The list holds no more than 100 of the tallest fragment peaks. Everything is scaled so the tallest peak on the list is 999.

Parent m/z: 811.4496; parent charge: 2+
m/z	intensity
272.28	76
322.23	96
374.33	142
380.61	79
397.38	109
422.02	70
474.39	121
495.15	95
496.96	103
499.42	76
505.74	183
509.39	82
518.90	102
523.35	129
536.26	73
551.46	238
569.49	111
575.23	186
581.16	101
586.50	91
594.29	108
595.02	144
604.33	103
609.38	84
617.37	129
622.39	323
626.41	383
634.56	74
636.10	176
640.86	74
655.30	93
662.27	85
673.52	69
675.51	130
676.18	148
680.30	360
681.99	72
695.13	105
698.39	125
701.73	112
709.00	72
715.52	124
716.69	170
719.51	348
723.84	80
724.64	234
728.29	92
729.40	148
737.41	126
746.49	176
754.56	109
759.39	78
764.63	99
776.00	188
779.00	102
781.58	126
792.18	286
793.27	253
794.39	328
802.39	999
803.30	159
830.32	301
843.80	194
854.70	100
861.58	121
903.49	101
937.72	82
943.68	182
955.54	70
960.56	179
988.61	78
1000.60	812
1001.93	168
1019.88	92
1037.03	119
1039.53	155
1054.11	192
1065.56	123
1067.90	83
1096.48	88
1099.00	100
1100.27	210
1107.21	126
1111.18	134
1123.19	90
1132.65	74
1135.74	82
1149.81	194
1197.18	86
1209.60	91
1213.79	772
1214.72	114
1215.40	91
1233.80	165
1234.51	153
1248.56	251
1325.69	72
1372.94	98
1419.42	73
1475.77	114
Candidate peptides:
1) AISHNVGIDELVNIK (99%)
PTMs: none
Elemental formula: C71H120N20O23
Monoisotopic mass: 1620.8835 Da
Mass error: +0.7 ppm
Cleavages seen: 14 of 14
Protein match: Aldehyde-alcohol dehydrogenase (adhE, A0A136WFY6)
Protein positions: 444-458
Protein's organism: Anaerotignum neopropionicum
Peptide ends: one end was not made by the enzyme
Stretches of unproven order: none
What each peak is: 374.33 (y3), 586.50 (y5), 715.52 (y6), 830.32 (y7), 943.68 (y8), 1000.60 (y9), 1213.79 (y11), 676.18 (y12(2+)), 719.51 (y13(2+)), 776.00 (y14(2+)), 272.28 (b3), 523.35 (b5), 622.39 (b6), 1149.81 (b11), 1248.56 (b12), 681.99 (b13(2+)), 1475.77 (b14), 569.49 (y5-NH3), 604.33 (b6-H2O), 662.27 (b7-NH3), 1132.65 (b11-NH3), 594.29 (a6), 802.39 (precursor-H2O(2+)), 1214.72 (y11 isotope)

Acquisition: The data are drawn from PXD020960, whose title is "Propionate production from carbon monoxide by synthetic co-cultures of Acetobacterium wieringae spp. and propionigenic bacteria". Species listed for the study: Acetobacterium wieringae and Anaerotignum neopropionicum DSM 3847. Conditions of this sample: strain: Acetobacterium wieringae strain JM + Anaerotignum neopropionicum DSM 3847; material: cell pellet; treatment: carbon monoxide with 20 mM acetate; medium: basal medium with 1 mM formate, 0.1 g/L yeast extract, 20 mM acetate, CO/N2/CO2 (50:30:20) headspace; time: day 4; extract: SDS lysate, in-gel trypsin digest; fraction: gel slice 1. Digestion: trypsin. Measured on LTQ Orbitrap (CID). Fragment tolerance: 0.5 m/z.